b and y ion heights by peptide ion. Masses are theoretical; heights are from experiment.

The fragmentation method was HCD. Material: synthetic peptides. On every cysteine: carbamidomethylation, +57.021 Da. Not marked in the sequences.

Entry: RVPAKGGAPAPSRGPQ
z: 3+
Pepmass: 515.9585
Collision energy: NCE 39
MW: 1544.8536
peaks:
[147.076, 20] <y1>
[244.129, 40] <y2>
[256.177, 150] <b2>
[301.151, 30] <y3>
[305.195, 30] <b6++>
[321.172, 280] <y6++>
[333.706, 80] <b7++>
[353.230, 10] <b3>
[356.690, 20] <y7++>
[369.224, 50] <b8++>
[405.217, 60] <y8++>
[417.751, 30] <b9++>
[424.267, 220] <b4>
[453.269, 20] <b10++>
[457.252, 20] <y4>
[544.284, 100] <y5>
[552.362, 120] <b5>
[609.383, 20] <b6>
[641.337, 1000] <y6>
[666.405, 70] <b7>
[712.374, 300] <y7>
[737.442, 170] <b8>
[809.426, 580] <y8>
[880.464, 20] <y9>
[905.532, 20] <b10>
[937.485, 40] <y10>
[994.506, 60] <y11>

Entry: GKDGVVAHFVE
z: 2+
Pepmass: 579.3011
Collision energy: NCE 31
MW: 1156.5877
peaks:
[148.060, 170] <y1>
[186.124, 690] <b2>
[247.129, 260] <y2>
[301.151, 460] <b3>
[358.172, 60] <b4>
[382.706, 650] <b8++>
[394.197, 90] <y3>
[456.240, 1000] <b9++>
[457.241, 160] <b5>
[505.775, 410] <b10++>
[531.256, 310] <y4>
[550.790, 70] <y10++>
[556.309, 110] <b6>
[602.293, 220] <y5>
[627.346, 140] <b7>
[701.362, 260] <y6>
[764.405, 390] <b8>
[800.430, 40] <y7>
[857.452, 220] <y8>
[911.473, 260] <b9>
[972.479, 490] <y9>
[1010.542, 40] <b10>

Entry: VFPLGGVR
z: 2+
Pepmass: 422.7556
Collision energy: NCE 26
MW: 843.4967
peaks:
[247.144, 120] <b2>
[299.687, 1000] <y6++>
[373.221, 60] <y7++>
[388.230, 170] <y4>
[501.314, 100] <y5>
[598.367, 720] <y6>
[745.436, 10] <y7>

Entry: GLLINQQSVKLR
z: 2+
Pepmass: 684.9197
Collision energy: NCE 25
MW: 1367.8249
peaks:
[171.113, 150] <b2>
[175.119, 190] <y1>
[284.197, 890] <b3>
[288.203, 140] <y2>
[397.281, 160] <b4>
[416.298, 190] <y3>
[429.761, 30] <y7++>
[486.783, 310] <y8++>
[511.324, 30] <b5>
[515.366, 60] <y4>
[543.325, 570] <y9++>
[599.867, 710] <y10++>
[602.398, 230] <y5>
[639.382, 40] <b6>
[656.409, 70] <y11++>
[730.457, 270] <y6>
[767.441, 40] <b7>
[854.473, 20] <b8>
[858.516, 290] <y7>
[953.541, 40] <b9>
[972.559, 1000] <y8>
[1081.636, 20] <b10>
[1085.643, 300] <y9>
[1194.720, 70] <b11>
[1198.727, 50] <y10>

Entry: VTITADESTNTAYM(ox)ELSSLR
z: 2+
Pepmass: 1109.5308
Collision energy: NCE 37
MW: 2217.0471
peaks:
[175.119, 780] <y1>
[201.123, 1000] <b2>
[288.203, 220] <y2>
[314.207, 110] <b3>
[375.235, 520] <y3>
[415.255, 250] <b4>
[462.267, 920] <y4>
[486.292, 40] <b5>
[575.351, 730] <y5>
[601.319, 90] <b6>
[704.394, 520] <y6>
[730.362, 170] <b7>
[851.429, 270] <y7>
[1014.492, 280] <y8>
[1085.530, 290] <y9>
[1186.577, 180] <y10>
[1300.620, 150] <y11>
[1401.668, 120] <y12>
[1488.700, 150] <y13>
[1617.742, 60] <y14>
[1732.769, 60] <y15>
[1803.807, 30] <y16>

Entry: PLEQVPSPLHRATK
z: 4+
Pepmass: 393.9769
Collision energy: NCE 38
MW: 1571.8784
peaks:
[147.113, 230] <y1>
[211.144, 1000] <b2>
[248.160, 50] <y2>
[306.682, 220] <y5++>
[319.198, 30] <y3>
[340.187, 660] <b3>
[363.224, 130] <y6++>
[411.751, 650] <y7++>
[455.267, 270] <y8++>
[468.245, 720] <b4>
[475.299, 200] <y4>
[503.793, 70] <y9++>
[567.314, 50] <b5>
[612.358, 880] <y5>
[725.442, 450] <y6>
[822.494, 540] <y7>
[909.526, 190] <y8>

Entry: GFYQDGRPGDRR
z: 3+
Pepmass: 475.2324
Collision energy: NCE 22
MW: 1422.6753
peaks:
[166.114, 280] <y2++>
[175.119, 60] <y1>
[205.097, 170] <b2>
[300.664, 30] <y5++>
[331.220, 30] <y2>
[368.160, 70] <b3>
[464.739, 340] <y8++>
[528.768, 560] <y9++>
[600.321, 30] <y5>
[610.300, 1000] <y10++>
[625.289, 20] <b11++>
[1093.470, 80] <b10>

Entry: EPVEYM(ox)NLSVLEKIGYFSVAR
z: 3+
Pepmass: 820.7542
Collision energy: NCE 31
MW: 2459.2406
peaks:
[175.119, 310] <y1>
[227.103, 60] <b2>
[246.156, 40] <y2>
[326.171, 80] <b3>
[345.224, 30] <y3>
[432.257, 130] <y4>
[455.214, 30] <b4>
[520.798, 120] <y9++>
[579.325, 170] <y5>
[585.319, 30] <y10++>
[641.861, 60] <y11++>
[691.396, 110] <y12++>
[734.912, 250] <y13++>
[742.388, 160] <y6>
[791.454, 80] <y14++>
[799.410, 1000] <y7>
[848.475, 210] <y15++>
[912.494, 570] <y8>
[921.993, 150] <y16++>
[941.469, 30] <b16++>
[1003.524, 140] <y17++>
[1040.589, 250] <y9>
[1068.046, 90] <y18++>
[1117.580, 40] <y19++>
[1169.631, 250] <y10>
[1282.715, 250] <y11>
[1381.784, 100] <y12>
[1468.816, 170] <y13>

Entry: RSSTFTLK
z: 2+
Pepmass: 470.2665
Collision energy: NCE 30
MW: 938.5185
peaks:
[147.113, 870] <y1>
[260.197, 340] <y2>
[340.672, 100] <b6++>
[361.245, 100] <y3>
[432.220, 160] <b4>
[579.289, 450] <b5>
[680.336, 1000] <b6>
[783.425, 60] <y7>
[793.420, 580] <b7>